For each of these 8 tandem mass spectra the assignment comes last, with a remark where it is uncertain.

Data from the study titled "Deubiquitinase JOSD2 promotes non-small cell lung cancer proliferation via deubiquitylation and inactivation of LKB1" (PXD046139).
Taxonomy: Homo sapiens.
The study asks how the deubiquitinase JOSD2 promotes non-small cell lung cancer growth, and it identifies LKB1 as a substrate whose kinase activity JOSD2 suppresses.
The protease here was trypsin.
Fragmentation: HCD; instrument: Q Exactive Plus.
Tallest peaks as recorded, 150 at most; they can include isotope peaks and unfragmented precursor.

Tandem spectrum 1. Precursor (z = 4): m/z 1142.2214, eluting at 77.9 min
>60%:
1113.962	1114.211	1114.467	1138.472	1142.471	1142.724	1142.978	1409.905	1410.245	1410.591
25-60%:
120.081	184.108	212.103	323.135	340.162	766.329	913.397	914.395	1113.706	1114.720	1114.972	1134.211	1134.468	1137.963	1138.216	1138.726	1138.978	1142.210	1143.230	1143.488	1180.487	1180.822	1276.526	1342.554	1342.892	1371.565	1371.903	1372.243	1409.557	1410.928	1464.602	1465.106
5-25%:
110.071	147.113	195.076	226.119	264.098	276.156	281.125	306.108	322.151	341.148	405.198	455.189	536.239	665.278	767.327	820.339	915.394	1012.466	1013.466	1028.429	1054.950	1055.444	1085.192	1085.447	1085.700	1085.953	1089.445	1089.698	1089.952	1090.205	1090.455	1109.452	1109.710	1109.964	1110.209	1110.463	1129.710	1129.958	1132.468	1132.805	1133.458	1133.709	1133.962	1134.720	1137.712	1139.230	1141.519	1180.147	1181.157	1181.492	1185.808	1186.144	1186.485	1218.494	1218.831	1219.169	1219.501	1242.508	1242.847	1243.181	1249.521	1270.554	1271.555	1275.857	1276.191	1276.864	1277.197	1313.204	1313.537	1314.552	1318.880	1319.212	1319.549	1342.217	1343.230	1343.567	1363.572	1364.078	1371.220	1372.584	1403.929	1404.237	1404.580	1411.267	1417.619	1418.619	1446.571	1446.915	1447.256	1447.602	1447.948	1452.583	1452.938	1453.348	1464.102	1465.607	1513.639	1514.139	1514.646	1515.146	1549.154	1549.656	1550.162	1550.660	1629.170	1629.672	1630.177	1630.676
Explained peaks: 147.11 y1; 276.16 y2; 405.20 y3; 536.24 y4; 665.28 y5; 766.33 y6; 1012.47 y8; 1270.55 y10; 1417.62 y11; 1054.95 y16^2+; 1464.10 y23^2+; 1513.64 y24^2+; 1549.15 y25^2+; 1629.17 y26^2+; 1180.15 y29^3+; 1275.86 y32^3+; 1342.22 y34^3+; 1371.22 y35^3+; 1089.45 y37^4+; 1113.71 y38^4+; 212.10 b2; 340.16 b3; 455.19 b4; 913.40 b9; 1028.43 b10; 1085.45 b11; 820.34 b16^2+; 1218.49 b32^3+; 195.08 b2-NH3; 322.15 b3-H2O; 323.14 b3-NH3; 184.11 a2; 1137.71 precursor-H2O^4+; 1137.96 precursor-NH3^4+; 226.12 int PQ; 341.15 int PQN[Deamidated]; 110.07 immonium H; 120.08 immonium F; 767.33 y6 isotope; 914.40 b9 isotope; 915.39 b9 2nd isotope; 1013.47 y8 isotope; 1055.44 y16^2+ isotope; 1089.70 y37^4+ isotope; 1089.95 y37^4+ 2nd isotope; 1090.21 y37^4+ 3rd isotope; 1113.96 y38^4+ isotope; 1114.21 y38^4+ 2nd isotope; 1114.47 y38^4+ 3rd isotope; 1138.22 precursor-NH3^4+ isotope; 1138.47 precursor-NH3^4+ 2nd isotope; 1138.73 precursor-NH3^4+ 3rd isotope; 1180.49 y29^3+ isotope; 1180.82 y29^3+ 2nd isotope; 1181.16 y29^3+ 3rd isotope; 1218.83 b32^3+ isotope; 1219.17 b32^3+ 2nd isotope; 1219.50 b32^3+ 3rd isotope; 1271.56 y10 isotope; 1276.19 y32^3+ isotope; 1276.53 y32^3+ 2nd isotope; 1276.86 y32^3+ 3rd isotope; 1342.55 y34^3+ isotope; 1342.89 y34^3+ 2nd isotope; 1343.23 y34^3+ 3rd isotope; 1371.57 y35^3+ isotope; 1371.90 y35^3+ 2nd isotope; 1372.24 y35^3+ 3rd isotope; 1418.62 y11 isotope; 1464.60 y23^2+ isotope; 1465.11 y23^2+ 2nd isotope; 1465.61 y23^2+ 3rd isotope; 1514.14 y24^2+ isotope; 1514.65 y24^2+ 2nd isotope; 1515.15 y24^2+ 3rd isotope; 1549.66 y25^2+ isotope; 1550.16 y25^2+ 2nd isotope; 1550.66 y25^2+ 3rd isotope; 1629.67 y26^2+ isotope; 1630.18 y26^2+ 2nd isotope; 1630.68 y26^2+ 3rd isotope
Peptide call: NPQN[Deamidated]SAQTADGSHC[Carbamidomethyl]AVSDVEMQEHYDEFFEEVFTEMEEK
Match probability: 0.90
Other candidates: NPQ[Deamidated]NSAQTADGSHC[Carbamidomethyl]AVSDVEMQEHYDEFFEEVFTEMEEK, probability 0.05
Localization is not certain.
Modified residues: deamidation on N4 and carbamidomethylation on C14; Chemical formula: C192H277N49O75S3; Bonds covered: 24 of 38; Stretches of unproven order: A6-Q7, T8-A9, S12-H13, S17-E23, H24-F28

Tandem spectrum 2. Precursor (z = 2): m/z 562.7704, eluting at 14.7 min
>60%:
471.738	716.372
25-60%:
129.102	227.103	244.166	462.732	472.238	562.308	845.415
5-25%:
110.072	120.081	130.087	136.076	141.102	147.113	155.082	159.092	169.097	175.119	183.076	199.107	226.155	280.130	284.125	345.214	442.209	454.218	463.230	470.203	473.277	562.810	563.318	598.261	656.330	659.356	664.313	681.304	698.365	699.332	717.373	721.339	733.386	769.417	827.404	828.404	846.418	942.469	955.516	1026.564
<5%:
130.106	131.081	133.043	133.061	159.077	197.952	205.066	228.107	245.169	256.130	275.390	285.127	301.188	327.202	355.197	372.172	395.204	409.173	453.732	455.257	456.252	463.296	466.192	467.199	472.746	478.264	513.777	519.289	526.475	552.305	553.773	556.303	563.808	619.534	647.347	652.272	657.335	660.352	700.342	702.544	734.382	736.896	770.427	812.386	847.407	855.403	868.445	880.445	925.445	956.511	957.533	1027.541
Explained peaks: 147.11 y1; 244.17 y2; 345.21 y3; 473.28 y4; 659.36 y5; 716.37 y6; 845.42 y7; 942.47 y8; 471.74 y8^2+; 183.08 b2; 280.13 b3; 409.17 b4; 466.19 b5; 652.27 b6; 129.10 y1-H2O; 130.09 y1-NH3; 226.16 y2-H2O; 327.20 y3-H2O; 455.26 y4-H2O; 456.25 y4-NH3; 698.37 y6-H2O; 827.40 y7-H2O; 925.45 y8-NH3; 462.73 y8-H2O^2+; 155.08 a2; 553.77 precursor-H2O^2+; 141.10 int AP-CO; 169.10 int AP; 199.11 int TP; 227.10 int PE; 284.13 int PEG; 470.20 int PEGW; 598.26 int PEGWQ; 159.09 immonium W; 130.11 y1-H2O isotope; 228.11 int PE isotope; 245.17 y2 isotope; 285.13 int PEG isotope; 463.23 y8-H2O^2+ isotope; 467.20 b5 isotope; 472.24 y8^2+ isotope; 717.37 y6 isotope; 828.40 y7-H2O isotope; 846.42 y7 isotope
Peptide call: [Glu->pyro-Glu]-EAPEGWQTPK
Match probability: 0.75
Other candidates: none in contention

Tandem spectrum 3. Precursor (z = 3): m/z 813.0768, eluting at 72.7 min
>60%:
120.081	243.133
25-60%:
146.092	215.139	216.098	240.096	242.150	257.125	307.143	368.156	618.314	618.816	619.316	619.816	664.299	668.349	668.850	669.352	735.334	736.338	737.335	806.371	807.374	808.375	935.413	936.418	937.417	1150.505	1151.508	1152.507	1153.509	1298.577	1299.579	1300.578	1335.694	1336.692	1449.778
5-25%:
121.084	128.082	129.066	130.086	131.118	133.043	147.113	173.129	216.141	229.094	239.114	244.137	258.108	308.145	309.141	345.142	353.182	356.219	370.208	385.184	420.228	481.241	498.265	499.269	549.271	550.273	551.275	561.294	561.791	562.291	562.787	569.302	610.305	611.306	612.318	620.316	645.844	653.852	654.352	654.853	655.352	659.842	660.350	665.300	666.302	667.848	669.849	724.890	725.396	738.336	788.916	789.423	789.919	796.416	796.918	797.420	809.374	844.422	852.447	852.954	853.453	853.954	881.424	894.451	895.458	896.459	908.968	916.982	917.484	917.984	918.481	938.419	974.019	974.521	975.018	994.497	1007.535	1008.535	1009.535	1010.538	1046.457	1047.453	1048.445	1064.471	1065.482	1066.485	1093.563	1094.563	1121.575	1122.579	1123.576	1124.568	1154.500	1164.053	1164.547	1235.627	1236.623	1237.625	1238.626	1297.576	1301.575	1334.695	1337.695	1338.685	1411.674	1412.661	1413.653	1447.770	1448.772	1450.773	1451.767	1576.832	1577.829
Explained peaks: 147.11 y1; 1235.63 y10; 618.31 y10^2+; 1334.70 y11; 667.85 y11^2+; 1447.77 y12; 852.95 y14^2+; 345.14 b3; 916.98 b15^2+; 130.09 y1-NH3; 844.42 y14-NH3^2+; 216.10 a2; 120.08 immonium F; 121.08 immonium F isotope; 853.45 y14^2+ isotope; 853.95 y14^2+ 2nd isotope; 917.48 b15^2+ isotope; 917.98 b15^2+ 2nd isotope; 918.48 b15^2+ 3rd isotope; 1335.69 y11 isotope; 1336.69 y11 2nd isotope; 1337.70 y11 3rd isotope; 1448.77 y12 isotope; 1449.78 y12 2nd isotope; 1450.77 y12 3rd isotope
Peptide call: ENTFLQEQLVELKM[Oxidation]LAE[Methyl]EDK
Match probability: 0.10
Other candidates: ENTFLQEQLVE[Methyl]LKM[Oxidation]LAEEDK, probability 0.10; ENTFLQEQLVELKM[Oxidation]LAEE[Methyl]DK, probability 0.10; ENTFLQEQLVELKM[Oxidation]LAEED[Methyl]K, probability 0.05
Localization is not certain.

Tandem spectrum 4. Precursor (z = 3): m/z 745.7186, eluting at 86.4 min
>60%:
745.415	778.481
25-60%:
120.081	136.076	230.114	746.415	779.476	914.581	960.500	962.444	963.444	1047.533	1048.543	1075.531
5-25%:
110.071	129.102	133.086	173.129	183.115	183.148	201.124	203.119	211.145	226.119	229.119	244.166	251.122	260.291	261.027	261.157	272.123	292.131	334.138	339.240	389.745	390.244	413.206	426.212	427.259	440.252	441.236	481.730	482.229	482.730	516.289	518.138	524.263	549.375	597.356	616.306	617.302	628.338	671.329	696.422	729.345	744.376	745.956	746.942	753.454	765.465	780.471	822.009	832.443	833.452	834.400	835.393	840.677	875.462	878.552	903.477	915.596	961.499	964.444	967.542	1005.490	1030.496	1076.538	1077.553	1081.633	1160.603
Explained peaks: 261.16 y2; 244.17 y4^2+; 832.44 y7; 903.48 y8; 960.50 y9; 1047.53 y10; 1160.60 y11; 524.26 b4; 671.33 b5; 834.40 b6; 962.44 b7; 481.73 b7^2+; 1075.53 b8; 129.10 y1-H2O; 1030.50 y10-NH3; 110.07 immonium H; 120.08 immonium F; 136.08 immonium Y; 482.23 b7^2+ isotope; 482.73 b7^2+ 2nd isotope; 833.45 y7 isotope; 961.50 y9 isotope; 963.44 b7 isotope; 964.44 b7 2nd isotope; 1048.54 y10 isotope; 1076.54 b8 isotope
Peptide call: [Delta:H(2)C(2)]-NFHVFYQLLSGASEELLNK
Match probability: 0.45
Other candidates: none in contention

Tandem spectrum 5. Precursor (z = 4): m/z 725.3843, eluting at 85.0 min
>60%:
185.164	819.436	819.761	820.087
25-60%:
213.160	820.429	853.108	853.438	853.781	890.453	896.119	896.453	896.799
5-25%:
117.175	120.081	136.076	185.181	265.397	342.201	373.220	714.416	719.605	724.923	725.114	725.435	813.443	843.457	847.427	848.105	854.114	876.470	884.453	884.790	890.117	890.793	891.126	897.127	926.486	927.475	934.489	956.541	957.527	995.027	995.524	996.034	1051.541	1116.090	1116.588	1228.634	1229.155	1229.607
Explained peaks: 373.22 y3; 714.42 y6; 843.46 y7; 956.54 y8; 926.49 y17^2+; 995.03 y18^2+; 1116.09 y20^2+; 1228.63 y22^2+; 819.44 y22^3+; 853.11 y23^3+; 896.12 y24^3+; 213.16 b2; 342.20 b3; 185.16 a2; 853.44 y23^3+ isotope; 896.45 y24^3+ isotope; 995.52 y18^2+ isotope; 1116.59 y20^2+ isotope
Peptide call: VLETPQEIHTVSSEAVSLLEEVITPR plus a sodium ion in place of a proton (+21.982 Da), site not determined
Match probability: 0.40
Other candidates: none in contention

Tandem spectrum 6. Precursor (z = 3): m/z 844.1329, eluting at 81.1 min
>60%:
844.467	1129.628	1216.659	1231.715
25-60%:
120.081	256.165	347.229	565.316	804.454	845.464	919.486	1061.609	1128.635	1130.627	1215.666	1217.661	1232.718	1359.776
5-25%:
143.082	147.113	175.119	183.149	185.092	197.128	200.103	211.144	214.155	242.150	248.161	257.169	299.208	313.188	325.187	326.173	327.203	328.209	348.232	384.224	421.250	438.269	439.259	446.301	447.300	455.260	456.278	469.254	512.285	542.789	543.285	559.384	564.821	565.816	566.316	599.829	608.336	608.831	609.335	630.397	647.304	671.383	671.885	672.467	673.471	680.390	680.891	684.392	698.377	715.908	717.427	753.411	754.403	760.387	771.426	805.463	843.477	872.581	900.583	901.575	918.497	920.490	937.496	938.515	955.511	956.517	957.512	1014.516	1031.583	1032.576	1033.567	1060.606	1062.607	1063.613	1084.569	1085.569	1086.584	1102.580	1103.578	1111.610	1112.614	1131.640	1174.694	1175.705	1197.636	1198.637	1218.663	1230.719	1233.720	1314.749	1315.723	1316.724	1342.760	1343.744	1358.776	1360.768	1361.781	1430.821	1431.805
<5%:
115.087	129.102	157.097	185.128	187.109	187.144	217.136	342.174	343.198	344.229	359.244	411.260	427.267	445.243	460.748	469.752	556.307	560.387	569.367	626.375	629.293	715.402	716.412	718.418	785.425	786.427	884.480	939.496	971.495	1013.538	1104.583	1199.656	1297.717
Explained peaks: 175.12 y1; 359.24 y3; 630.40 y6; 717.43 y7; 804.45 y8; 919.49 y9; 1032.58 y10; 1129.63 y11; 565.32 y11^2+; 1216.66 y12; 608.83 y12^2+; 1315.72 y13; 242.15 b2; 343.20 b3; 456.28 b4; 569.37 b5; 684.39 b6; 771.43 b7; 955.51 b9; 1102.58 b10; 1215.67 b11; 1111.61 y11-H2O; 556.31 y11-H2O^2+; 599.83 y12-H2O^2+; 325.19 b3-H2O; 326.17 b3-NH3; 438.27 b4-H2O; 439.26 b4-NH3; 753.41 b7-H2O; 754.40 b7-NH3; 937.50 b9-H2O; 1084.57 b10-H2O; 1198.64 b11-NH3; 1297.72 b12-NH3; 214.16 a2; 157.10 int SP-CO; 183.15 int PL-CO; 185.09 int SP; 185.13 int AL; 187.11 int VS; 211.14 int PL; 256.17 int ALA; 445.24 int PSFI; 120.08 immonium F; 257.17 int ALA isotope; 565.82 y11^2+ isotope; 566.32 y11^2+ 2nd isotope; 609.34 y12^2+ isotope; 805.46 y8 isotope; 920.49 y9 isotope; 956.52 b9 isotope; 1085.57 b10-H2O isotope; 1103.58 b10 isotope; 1104.58 b10 2nd isotope; 1112.61 y11-H2O isotope; 1130.63 y11 isotope; 1131.64 y11 2nd isotope; 1217.66 y12 isotope; 1218.66 y12 2nd isotope; 1316.72 y13 isotope
Peptide call: QITIIDSPSFIVSPLN[Deamidated]SSSALALR
Match probability: 0.98
Other candidates: none in contention
Modified residues: deamidation on N16; Chemical formula: C113H188N28O37; Bonds covered: 18 of 23; Stretches of unproven order: Q1-I2, P8-S9, S19-L21, A22-L23

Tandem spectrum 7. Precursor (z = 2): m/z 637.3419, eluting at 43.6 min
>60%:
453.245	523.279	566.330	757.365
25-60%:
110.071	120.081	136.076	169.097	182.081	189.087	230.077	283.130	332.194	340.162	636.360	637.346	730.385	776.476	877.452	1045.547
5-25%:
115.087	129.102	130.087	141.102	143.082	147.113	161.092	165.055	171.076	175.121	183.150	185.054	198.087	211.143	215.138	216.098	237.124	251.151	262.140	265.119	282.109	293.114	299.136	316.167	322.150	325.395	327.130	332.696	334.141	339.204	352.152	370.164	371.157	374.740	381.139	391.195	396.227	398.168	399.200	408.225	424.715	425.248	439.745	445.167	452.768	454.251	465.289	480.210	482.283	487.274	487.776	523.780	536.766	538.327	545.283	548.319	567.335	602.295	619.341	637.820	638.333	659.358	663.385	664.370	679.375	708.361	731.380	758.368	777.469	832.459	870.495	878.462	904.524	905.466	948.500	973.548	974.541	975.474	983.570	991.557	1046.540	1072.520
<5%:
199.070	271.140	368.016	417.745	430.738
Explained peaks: 182.08 y1; 283.13 y2; 370.16 y3; 708.36 y6; 340.16 b3; 453.25 b4; 566.33 b5; 663.39 b6; 332.19 b6^2+; 776.48 b7; 904.52 b8; 452.77 b8^2+; 991.56 b9; 265.12 y2-H2O; 352.15 y3-H2O; 480.21 y4-H2O; 322.15 b3-H2O; 548.32 b5-H2O; 973.55 b9-H2O; 487.27 b9-H2O^2+; 425.25 a4; 637.35 precursor^2+; 339.20 int PIQ; 110.07 immonium H; 136.08 immonium Y; 332.70 b6^2+ isotope; 454.25 b4 isotope; 487.78 b9-H2O^2+ isotope; 567.34 b5 isotope
Peptide call: TTHLLPIQSTY
Match probability: 0.99
Other candidates: none in contention
Modified residues: none; Chemical formula: C58H92N14O18; Bonds covered: 8 of 10; Stretches of unproven order: T1-H3

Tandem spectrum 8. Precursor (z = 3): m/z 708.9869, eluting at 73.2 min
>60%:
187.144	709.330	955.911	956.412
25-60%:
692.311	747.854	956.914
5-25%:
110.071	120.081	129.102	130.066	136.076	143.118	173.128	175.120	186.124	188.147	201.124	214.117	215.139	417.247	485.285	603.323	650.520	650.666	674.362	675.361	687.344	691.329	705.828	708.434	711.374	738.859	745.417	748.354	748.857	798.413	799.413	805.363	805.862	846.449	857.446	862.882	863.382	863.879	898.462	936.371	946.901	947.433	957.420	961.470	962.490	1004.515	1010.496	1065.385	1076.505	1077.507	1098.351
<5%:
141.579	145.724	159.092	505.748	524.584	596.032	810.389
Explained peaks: 175.12 y1; 417.25 y3; 603.32 y4; 674.36 y5; 846.45 y7; 961.47 y8; 1076.51 y9; 805.36 y13^2+; 862.88 y14^2+; 955.91 y16^2+; 215.14 b2; 936.37 b8; 946.90 y16-H2O^2+; 187.14 a2; 159.09 immonium W; 188.15 a2 isotope; 675.36 y5 isotope; 805.86 y13^2+ isotope; 863.38 y14^2+ isotope; 863.88 y14^2+ 2nd isotope; 956.41 y16^2+ isotope; 956.91 y16^2+ 2nd isotope; 957.42 y16^2+ 3rd isotope; 1077.51 y9 isotope
Peptide call: TLGEDDPWLDDTAAWIER with a sodium ion in place of a proton (+21.982 Da); the site is not settled
Match probability: 0.90
Other candidates: none in contention